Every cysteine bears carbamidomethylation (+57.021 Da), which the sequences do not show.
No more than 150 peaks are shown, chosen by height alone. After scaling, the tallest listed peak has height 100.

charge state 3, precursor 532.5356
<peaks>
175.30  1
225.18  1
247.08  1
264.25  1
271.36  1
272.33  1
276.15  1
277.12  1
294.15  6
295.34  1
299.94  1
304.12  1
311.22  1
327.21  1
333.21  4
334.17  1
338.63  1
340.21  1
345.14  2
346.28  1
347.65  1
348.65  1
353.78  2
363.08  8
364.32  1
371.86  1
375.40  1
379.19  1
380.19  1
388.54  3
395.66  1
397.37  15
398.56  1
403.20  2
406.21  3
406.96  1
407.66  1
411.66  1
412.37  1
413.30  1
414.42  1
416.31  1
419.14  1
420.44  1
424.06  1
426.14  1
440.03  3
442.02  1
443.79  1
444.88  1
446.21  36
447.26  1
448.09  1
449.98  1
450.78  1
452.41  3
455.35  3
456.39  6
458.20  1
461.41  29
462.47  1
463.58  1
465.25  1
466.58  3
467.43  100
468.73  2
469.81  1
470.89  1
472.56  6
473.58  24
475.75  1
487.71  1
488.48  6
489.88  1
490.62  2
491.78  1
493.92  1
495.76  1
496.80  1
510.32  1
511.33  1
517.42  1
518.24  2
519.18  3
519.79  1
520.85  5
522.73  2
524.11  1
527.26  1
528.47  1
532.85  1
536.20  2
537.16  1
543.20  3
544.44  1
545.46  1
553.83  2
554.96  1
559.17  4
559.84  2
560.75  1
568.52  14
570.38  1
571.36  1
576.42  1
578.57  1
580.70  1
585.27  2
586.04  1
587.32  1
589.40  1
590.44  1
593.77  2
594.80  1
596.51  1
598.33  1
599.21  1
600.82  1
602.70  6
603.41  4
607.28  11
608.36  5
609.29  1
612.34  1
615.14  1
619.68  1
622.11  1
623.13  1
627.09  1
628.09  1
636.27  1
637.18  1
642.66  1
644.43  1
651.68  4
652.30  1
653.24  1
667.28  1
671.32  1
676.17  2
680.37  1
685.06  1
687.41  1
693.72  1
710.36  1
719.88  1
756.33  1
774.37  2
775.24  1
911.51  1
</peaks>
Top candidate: RHSHS(ph)HS(ph)PM(ox)STR, 90% or RHS(ph)HSHS(ph)PM(ox)STR, 10%
Modifications: phosphorylation on S5, phosphorylation on S7 and oxidation on M9; Share of listed intensity explained: 19%; Cleavages seen: 2 of 11; Taxon: Mus musculus
Fragment ions (top candidate):
446.21	b7-H3PO4++
456.39	y7++
490.62	y8-H3PO4++
559.17	y9-H3PO4++
568.52	b9-H3PO4++
602.70	y10-H3PO4++
607.28	y5+
676.17	y6-H3PO4+

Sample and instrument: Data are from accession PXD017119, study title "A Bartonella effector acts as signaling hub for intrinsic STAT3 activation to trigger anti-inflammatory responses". The sample under study is from Mus musculus. Conditions of this sample: strain: JAWS II; extract: TiO2 phosphopeptide enrichment. Spectra from LTQ Orbitrap Elite. Fragments were measured at unit resolution, so match them within 0.5 m/z.